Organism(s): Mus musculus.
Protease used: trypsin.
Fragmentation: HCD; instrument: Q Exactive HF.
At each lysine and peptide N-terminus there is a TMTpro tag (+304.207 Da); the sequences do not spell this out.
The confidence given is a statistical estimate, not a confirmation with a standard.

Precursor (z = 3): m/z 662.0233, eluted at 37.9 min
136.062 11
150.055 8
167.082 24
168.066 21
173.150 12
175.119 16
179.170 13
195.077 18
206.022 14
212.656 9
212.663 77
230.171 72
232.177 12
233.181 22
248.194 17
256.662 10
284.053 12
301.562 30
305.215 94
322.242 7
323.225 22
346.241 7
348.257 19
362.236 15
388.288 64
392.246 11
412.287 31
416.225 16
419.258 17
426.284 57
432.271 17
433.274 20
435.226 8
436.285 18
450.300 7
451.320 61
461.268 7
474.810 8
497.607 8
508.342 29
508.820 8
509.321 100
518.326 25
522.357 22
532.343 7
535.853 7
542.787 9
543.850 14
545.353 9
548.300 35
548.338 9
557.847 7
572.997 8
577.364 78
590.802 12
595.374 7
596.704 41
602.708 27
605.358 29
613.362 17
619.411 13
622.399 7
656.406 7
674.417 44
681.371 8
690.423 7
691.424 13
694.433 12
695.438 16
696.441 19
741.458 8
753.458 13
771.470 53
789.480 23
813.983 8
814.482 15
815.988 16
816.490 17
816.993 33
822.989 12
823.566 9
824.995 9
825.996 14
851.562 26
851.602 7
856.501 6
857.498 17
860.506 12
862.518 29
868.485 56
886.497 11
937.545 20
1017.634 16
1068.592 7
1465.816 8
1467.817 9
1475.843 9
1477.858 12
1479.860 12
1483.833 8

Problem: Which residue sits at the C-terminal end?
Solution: K, lysine.

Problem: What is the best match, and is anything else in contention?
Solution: GGKPS[Phospho]PPS[Phospho]GK (prob. 99%)

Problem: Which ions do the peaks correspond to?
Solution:
  305.215 tag ion
  362.236 b1+
  419.258 b2+
  426.284 b3++
  435.226 y5++
  451.320 y1+
  474.810 b4++
  508.342 y2+
  509.321 b5-H3PO4++
  557.847 b6-H3PO4++
  577.364 y3-H3PO4+
  674.417 y4-H3PO4+
  771.470 y5-H3PO4+
  823.566 a3+
  851.562 b3+
  1017.634 b5-H3PO4+
  1467.817 y8-H3PO4+

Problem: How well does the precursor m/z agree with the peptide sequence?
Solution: Since the calculated m/z is 662.0211, the error works out to +3.4 ppm.